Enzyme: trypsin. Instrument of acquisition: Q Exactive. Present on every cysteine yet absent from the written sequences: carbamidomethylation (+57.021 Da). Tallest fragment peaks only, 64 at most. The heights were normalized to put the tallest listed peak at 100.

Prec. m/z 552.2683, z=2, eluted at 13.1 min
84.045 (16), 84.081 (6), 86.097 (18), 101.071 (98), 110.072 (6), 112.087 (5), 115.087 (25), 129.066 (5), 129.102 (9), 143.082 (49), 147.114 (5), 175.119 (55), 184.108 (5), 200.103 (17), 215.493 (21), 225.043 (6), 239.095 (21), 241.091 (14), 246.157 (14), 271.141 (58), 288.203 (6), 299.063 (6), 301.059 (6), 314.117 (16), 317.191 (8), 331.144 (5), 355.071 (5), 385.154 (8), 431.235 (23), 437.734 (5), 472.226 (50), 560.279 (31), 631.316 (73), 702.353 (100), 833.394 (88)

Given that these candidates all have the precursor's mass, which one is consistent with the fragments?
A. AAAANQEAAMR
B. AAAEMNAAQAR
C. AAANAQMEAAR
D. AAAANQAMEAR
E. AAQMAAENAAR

Answer: E (AAQMAAENAAR).

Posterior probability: 99%
Ions assigned: 175.119 is y1; 246.157 is y2; 317.191 is y3; 431.235 is y4; 560.279 is y5; 631.316 is y6; 702.353 is y7; 833.394 is y8; 143.082 is b2; 271.141 is b3; 472.226 is y9-H2O++; 385.154 is b4-NH3; 115.087 is a2; 200.103 is internal AQ; 331.144 is internal AQM; 84.045 is immonium E-H2O; 101.071 is immonium Q; 112.087 is immonium R-NH3